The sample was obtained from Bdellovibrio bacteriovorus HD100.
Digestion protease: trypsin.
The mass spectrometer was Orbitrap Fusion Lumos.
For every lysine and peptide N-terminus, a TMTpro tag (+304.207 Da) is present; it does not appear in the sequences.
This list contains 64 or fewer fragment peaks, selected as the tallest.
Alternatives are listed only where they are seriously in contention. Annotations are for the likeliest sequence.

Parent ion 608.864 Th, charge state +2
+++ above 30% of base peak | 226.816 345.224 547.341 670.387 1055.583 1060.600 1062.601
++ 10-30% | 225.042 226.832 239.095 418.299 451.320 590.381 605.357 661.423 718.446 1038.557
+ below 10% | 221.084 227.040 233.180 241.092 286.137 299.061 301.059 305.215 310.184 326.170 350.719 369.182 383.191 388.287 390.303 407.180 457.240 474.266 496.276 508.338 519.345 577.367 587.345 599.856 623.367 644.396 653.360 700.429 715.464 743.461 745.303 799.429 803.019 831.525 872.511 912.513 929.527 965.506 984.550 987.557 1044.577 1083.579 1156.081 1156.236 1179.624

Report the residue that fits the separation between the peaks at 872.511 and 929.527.
Gap of 57.016 observed, consistent with residue mass 57.021 for glycine (G).

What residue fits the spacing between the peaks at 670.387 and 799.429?
The interval measures 129.042 and matches glutamate (E), residue mass 129.043.

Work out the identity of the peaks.
305.22 is intact tag; 326.17 is internal EPV; 345.22 is y3; 383.19 is internal PVEG; 390.30 is a1; 418.30 is b1; 457.24 is y4-NH3; 474.27 is y4; 496.28 is internal PVEGL; 519.35 is a2; 547.34 is b2; 599.86 is precursor-H2O++; 644.40 is b3; 653.36 is y6-NH3; 670.39 is y6; 715.46 is a4; 743.46 is b4; 799.43 is y7; 872.51 is b5; 929.53 is b6

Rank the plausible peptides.
LEPVEGLR [high]

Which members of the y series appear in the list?
y3, y4, y6 and y7.